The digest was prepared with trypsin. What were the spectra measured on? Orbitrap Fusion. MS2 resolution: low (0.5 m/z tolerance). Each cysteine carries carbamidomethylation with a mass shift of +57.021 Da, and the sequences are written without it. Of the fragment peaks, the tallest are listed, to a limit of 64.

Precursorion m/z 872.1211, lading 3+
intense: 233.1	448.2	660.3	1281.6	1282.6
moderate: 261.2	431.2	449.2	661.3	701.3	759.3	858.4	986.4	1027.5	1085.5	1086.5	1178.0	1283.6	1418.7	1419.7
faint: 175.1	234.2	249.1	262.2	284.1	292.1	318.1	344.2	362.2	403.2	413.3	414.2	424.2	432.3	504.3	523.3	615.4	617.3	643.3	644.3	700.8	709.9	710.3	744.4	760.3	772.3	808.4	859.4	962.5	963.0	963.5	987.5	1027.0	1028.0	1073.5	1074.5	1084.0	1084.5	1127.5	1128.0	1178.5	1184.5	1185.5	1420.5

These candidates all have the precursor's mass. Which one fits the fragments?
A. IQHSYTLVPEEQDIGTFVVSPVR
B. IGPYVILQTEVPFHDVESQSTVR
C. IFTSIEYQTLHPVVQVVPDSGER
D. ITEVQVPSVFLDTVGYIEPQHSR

The answer is IFTSIEYQTLHPVVQVVPDSGER, option C.

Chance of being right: 0.99
Peak identities: 1281.6 (y12), 1282.6 (y12 13C), 448.2 (y4), 233.1 (a2), 660.3 (y6), 261.2 (b2), 759.3 (y7), 1085.5 (y10), 431.2 (b4-H2O or y4-NH3), 1418.7 (y13), 986.4 (y9), 858.4 (y8), 1027.5 (y18++), 661.3 (y6 13C), 1178.0 (y21++), 1086.5 (y10 13C), 700.8 (y13-H2O++), 643.3 (y6-NH3), 1127.5 (b20++ or y20++), 987.5 (y9 13C), 760.3 (y7 13C), 1178.5 (b10-H2O), 859.4 (y8 13C), 1184.5 (y11), 963.0 (y17++), 710.3 (y13++), 362.2 (b3), 175.1 (y1), 644.3 (y6-NH3 13C)